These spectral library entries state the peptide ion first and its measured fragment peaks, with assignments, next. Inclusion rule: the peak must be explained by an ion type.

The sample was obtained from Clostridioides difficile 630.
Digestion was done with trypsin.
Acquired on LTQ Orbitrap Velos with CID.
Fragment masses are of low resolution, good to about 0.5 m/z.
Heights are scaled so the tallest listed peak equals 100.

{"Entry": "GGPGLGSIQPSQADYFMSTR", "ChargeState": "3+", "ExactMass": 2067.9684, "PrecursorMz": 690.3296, "mz": [363.26, 382.25, 494.27, 495.32, 559.79, 575.76, 621.35, 639.33, 640.41, 641.37, 652.00, 705.99, 707.05, 715.05, 716.06, 749.42, 767.45, 768.41, 772.39, 779.56, 788.54, 804.43, 805.53, 816.13, 835.59, 844.72, 854.17, 897.41, 919.44, 939.02, 990.53, 991.55, 1079.69, 1118.61, 1265.66, 1428.79], "ab": [8, 9, 16, 5, 4, 7, 9, 17, 4, 23, 100, 4, 13, 17, 41, 23, 51, 18, 3, 4, 25, 11, 4, 5, 9, 20, 20, 7, 13, 5, 11, 4, 4, 3, 4, 3], "annotation": ["y3", "b5", "y4", "y4 iso1", "y9^2", "b13^2", "b8-H2O", "b8", "b8 iso1", "y5", "y11^2", "b15-H2O^2", "y12-H2O^2", "b15^2", "y12^2", "b9-H2O", "b9", "b9 iso1", "y13^2", "b16-H2O^2", "b16^2", "y6", "y6 iso1", "y14^2", "y15-H2O^2", "y15^2", "b17^2", "b18^2", "y7", "b19-H2O^2", "y8", "y8 iso1", "b12", "y9", "b14", "b15"]}
Posterior probability: 0.99

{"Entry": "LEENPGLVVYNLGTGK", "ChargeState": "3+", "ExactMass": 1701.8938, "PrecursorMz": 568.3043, "mz": [305.16, 362.25, 426.48, 476.05, 486.43, 557.94, 589.43, 615.01, 640.41, 671.41, 700.01, 734.46, 736.39, 750.58, 752.47, 851.51, 852.53, 950.64, 951.61], "ab": [12, 13, 72, 95, 8, 19, 23, 8, 14, 19, 42, 16, 14, 9, 100, 51, 69, 13, 16], "annotation": ["y3", "y4", "y8^2", "y9^2", "b4", "b10^2", "y6", "b11^2", "b6", "b12^2", "b13^2", "y7-H2O", "b7-NH3", "b14^2", "y7", "y8", "b8", "y9", "b9"]}
Posterior probability: 0.99

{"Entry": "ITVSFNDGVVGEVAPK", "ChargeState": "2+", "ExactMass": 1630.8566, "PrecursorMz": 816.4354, "mz": [244.18, 296.26, 315.21, 414.32, 530.43, 543.33, 600.42, 601.40, 616.56, 644.42, 660.06, 662.39, 699.59, 700.59, 709.61, 759.86, 777.45, 798.66, 799.63, 807.64, 855.54, 856.60, 915.58, 933.45, 970.59, 971.69, 1014.59, 1032.50, 1033.65, 1084.64, 1085.69, 1218.71, 1231.74, 1232.83, 1299.82, 1300.89, 1317.76, 1318.80, 1319.80, 1370.77, 1388.75, 1389.79, 1417.89, 1418.90], "ab": [8, 6, 19, 9, 7, 9, 59, 11, 5, 5, 7, 4, 100, 45, 50, 11, 18, 27, 7, 12, 38, 11, 12, 9, 37, 13, 19, 16, 5, 70, 23, 7, 25, 11, 18, 11, 21, 48, 26, 17, 26, 13, 9, 5], "annotation": ["y2", "b3-H2O", "y3", "y4", "b5-H2O", "y5", "y6", "y6 iso1", "y12^2", "b6-H2O", "y13^2", "b6", "y7", "y7 iso1", "y14^2", "y15^2", "b7", "y8", "y8 iso1", "precursor-H2O^2", "y9", "y9 iso1", "b9-H2O", "b9", "y10", "y10 iso1", "b10-H2O", "b10", "b10 iso1", "y11", "y11 iso1", "b12", "y12", "y12 iso1", "b13-H2O", "b13-H2O iso1", "b13", "y13", "y13 iso1", "b14-H2O", "b14", "b14 iso1", "y14", "y14 iso1"]}
Posterior probability: 0.99

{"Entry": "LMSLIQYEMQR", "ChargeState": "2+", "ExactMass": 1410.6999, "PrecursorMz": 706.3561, "mz": [332.22, 427.30, 434.28, 558.42, 563.36, 584.40, 686.49, 726.42, 849.54, 854.42, 855.52, 967.56, 978.60, 1062.63, 1080.57, 1149.68, 1167.67], "ab": [14, 17, 16, 23, 32, 14, 28, 48, 20, 100, 16, 50, 14, 63, 35, 25, 39], "annotation": ["b3", "b4-H2O", "y3", "b5", "y4", "y9^2", "b6", "y5", "b7", "y6", "y6 iso1", "y7", "b8", "y8-H2O", "y8", "y9-H2O", "y9"]}
Posterior probability: 0.99